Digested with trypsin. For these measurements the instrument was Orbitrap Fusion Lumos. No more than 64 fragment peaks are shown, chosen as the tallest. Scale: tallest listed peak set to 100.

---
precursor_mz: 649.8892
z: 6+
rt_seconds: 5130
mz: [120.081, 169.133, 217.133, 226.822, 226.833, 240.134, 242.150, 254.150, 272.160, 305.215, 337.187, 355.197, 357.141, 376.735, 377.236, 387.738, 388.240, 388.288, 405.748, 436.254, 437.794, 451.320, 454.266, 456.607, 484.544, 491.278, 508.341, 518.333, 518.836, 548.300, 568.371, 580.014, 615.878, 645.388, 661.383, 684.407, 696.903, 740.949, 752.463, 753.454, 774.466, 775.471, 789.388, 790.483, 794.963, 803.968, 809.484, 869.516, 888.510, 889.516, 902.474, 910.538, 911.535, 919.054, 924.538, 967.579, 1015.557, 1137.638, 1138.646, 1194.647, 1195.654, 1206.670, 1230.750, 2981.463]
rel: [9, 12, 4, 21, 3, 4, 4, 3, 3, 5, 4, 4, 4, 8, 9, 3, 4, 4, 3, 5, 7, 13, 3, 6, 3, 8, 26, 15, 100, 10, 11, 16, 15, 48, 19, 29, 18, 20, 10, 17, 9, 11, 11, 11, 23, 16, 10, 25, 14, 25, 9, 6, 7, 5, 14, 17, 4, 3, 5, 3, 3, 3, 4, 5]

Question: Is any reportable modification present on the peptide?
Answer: Yes. To report: a TMTpro tag on the N-terminus, a TMTpro tag on K4, deamidation on N7 and a TMTpro tag on K29.

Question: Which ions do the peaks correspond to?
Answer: 451.320 (y1 +K(+304.21)), 508.341 (y2 +G), 437.794 (y5++ +LRP), 1230.750 (y8 +NIE), 615.878 (y8++), 684.407 (y9++ +H), 456.607 (y9+++), 740.949 (y10++ +I), 790.483 (y11++ +V), 869.516 (y13++ +GT), 580.014 (y13+++), 919.054 (y14++ +V), 967.579 (y15++ +P), 645.388 (y15+++), 491.278 (b2 +(+304.21)-AD), 518.836 (b4++ +IK(+304.21)), 696.903 (b8++), 803.968 (b10++ +LT), 924.538 (b13++ +LGA), 910.538 (y14-NH3++), 794.963 (b10-H2O++), 242.150 (LGA internal), 254.150 (PVG internal), 272.160 (TLG internal), 355.197 (PVGT internal), 357.141 (PGN(+0.98)S internal), 454.266 (PVGTV internal), 305.215 (whole tag)

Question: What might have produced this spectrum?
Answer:
1. (+304.21)-ADIK(+304.21)PGN(+0.98)SLTLGAIPVGTVIHNIELRPGK(+304.21) (confidence 90%)

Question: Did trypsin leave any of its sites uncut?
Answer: Zero missed sites.

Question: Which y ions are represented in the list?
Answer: y1, y2, y5, y8, y9, y10, y11, y13, y14 and y15.

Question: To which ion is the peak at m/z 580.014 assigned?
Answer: It is y13+++ at m/z 580.014: the last 13 residues (GTVIHNIELRPGK), charge 3+.